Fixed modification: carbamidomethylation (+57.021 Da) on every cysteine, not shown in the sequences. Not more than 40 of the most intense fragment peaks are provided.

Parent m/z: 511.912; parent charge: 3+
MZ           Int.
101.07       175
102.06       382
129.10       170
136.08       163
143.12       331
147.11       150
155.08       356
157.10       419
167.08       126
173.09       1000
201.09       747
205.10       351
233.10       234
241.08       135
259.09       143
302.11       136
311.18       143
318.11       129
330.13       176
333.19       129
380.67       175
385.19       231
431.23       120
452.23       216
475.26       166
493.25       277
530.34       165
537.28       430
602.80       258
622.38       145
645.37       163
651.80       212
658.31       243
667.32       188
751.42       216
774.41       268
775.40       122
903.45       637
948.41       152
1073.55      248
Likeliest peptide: AEEMGIEEDNIRK (confidence 0.99)
Molecular formula: C62H104N18O25S | Calculated mass: 1532.7141 Da | Cleavages seen: 8 of 12 | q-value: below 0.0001 | Precursor neutral mass: 1532.714 Da | Stretches of unproven order: A1-E2, G5-I6, N10-R12
Identified fragments: 173.09 (a(2)); 201.09 (b(2)); 903.45 (y(7)); 537.28 (y(9)^2); 102.06 (immonium E); 774.41 (y(6)); 602.80 (y(10)^2); 1073.55 (y(9)); 658.31 (y(11)-H2O^2); 452.23 (y(7)^2); 667.32 (y(11)^2); 330.13 (b(3)); 129.10 (y(1)-H2O); 530.34 (y(4)); 645.37 (y(5)); 147.11 (y(1)); 259.09 (int EE); 241.08 (int EE-H2O); 318.11 (int EMG)

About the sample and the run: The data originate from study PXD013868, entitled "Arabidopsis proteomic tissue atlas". Organism of origin: Arabidopsis thaliana. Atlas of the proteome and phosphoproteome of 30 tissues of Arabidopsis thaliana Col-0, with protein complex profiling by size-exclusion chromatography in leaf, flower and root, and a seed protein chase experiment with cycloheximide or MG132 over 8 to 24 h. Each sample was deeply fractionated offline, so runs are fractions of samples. Recorded for this sample: strain: Columbia-0; genotype: wild type. Digestion enzyme: trypsin. Mass spectrometer Q Exactive HF, fragmentation HCD.